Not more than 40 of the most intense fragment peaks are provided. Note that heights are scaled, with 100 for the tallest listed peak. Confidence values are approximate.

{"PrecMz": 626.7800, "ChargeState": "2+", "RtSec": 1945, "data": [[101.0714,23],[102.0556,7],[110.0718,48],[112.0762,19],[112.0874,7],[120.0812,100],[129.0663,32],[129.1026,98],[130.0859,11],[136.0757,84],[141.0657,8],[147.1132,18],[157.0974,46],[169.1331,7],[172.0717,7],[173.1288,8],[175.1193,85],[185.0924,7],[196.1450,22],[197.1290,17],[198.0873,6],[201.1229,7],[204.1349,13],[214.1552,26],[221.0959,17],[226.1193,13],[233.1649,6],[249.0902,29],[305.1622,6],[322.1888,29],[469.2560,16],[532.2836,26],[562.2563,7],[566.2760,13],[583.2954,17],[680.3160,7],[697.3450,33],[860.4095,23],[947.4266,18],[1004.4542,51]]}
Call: M[+15.9949]TGSYNNFFR, probable, 90%
Modifications: oxidation on M1 | Matched intensity: 53% | Precursor neutral mass: 1251.545 Da | Residues the ladder does not order: M1-T2
Interpreted peaks:
| m/z | ion |
|---|---|
| 112.0874 | imm(R-NH3) |
| 120.0812 | imm(F) |
| 136.0757 | imm(Y) |
| 175.1193 | y1 |
| 185.0924 | b2-CH4SO |
| 221.0959 | a2 |
| 249.0902 | b2 |
| 305.1622 | y2-NH3 |
| 322.1888 | y2 |
| 469.2560 | y3 |
| 566.2760 | y4-NH3 |
| 583.2954 | y4 |
| 680.3160 | y5-NH3 |
| 697.3450 | y5 |
| 860.4095 | y6 |
| 947.4266 | y7 |
| 1004.4542 | y8 |

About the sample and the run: The sample material stems from Homo sapiens. The spectra were recorded with HCD fragmentation.